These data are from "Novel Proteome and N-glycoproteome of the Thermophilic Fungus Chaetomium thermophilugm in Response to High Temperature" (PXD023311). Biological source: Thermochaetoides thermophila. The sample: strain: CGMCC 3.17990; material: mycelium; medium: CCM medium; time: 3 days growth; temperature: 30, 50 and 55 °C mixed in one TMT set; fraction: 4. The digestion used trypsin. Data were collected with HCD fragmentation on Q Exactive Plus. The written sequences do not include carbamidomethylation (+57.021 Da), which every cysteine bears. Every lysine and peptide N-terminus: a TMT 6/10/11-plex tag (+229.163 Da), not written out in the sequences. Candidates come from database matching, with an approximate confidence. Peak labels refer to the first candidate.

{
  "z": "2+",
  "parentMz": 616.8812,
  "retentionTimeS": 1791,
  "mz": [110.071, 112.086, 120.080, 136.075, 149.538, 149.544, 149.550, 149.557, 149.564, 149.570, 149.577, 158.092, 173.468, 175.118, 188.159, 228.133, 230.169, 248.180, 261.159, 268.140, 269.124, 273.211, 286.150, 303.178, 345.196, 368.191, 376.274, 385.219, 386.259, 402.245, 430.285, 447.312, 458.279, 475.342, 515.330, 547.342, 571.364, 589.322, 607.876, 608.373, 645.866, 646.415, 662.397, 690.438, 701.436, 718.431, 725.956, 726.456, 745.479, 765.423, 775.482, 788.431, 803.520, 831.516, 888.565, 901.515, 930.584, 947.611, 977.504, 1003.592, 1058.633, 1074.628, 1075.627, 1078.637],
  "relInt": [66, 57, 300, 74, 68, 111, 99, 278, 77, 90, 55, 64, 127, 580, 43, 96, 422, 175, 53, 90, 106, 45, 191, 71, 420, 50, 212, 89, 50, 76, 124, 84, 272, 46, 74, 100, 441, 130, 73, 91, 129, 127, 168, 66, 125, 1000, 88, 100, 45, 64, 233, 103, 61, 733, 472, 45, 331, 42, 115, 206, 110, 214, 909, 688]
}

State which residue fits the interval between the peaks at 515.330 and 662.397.
The separation is 147.067, consistent with phenylalanine (F) at residue mass 147.068.

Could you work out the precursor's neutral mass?
Evaluating 2 × (m/z − 1.00728) gives 1231.748 Da.

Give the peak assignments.
175.118 = y1 +R; 303.178 = y2 +Q; 402.245 = y3 +V; 515.330 = y4 +I; 662.397 = y5 +F; 775.482 = y6 +L; 888.565 = y7 +I; 345.196 = b1 +D; 458.279 = b2 +I; 571.364 = b3 +L; 718.431 = b4 +F; 831.516 = b5 +I; 930.584 = b6 +V; 1058.633 = b7 +Q; 158.092 = y1-NH3; 286.150 = y2-NH3; 385.219 = y3-NH3; 430.285 = a2; 690.438 = a4; 803.520 = a5; 607.876 = prec-H2O^2; 608.373 = prec-NH3^2; 228.133 = int. VQ; 261.159 = int. LF; 112.086 = imm. R-NH3; 120.080 = imm. F; 230.169 = tag ion

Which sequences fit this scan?
DILFIVQR (confident)
Likely also present: FGLVVQPDNSIIYR/3 at m/z 617.35, with 547.342 = b3; 646.415 = b4; 745.479 = b5; 765.423 = y6; 977.504 = y8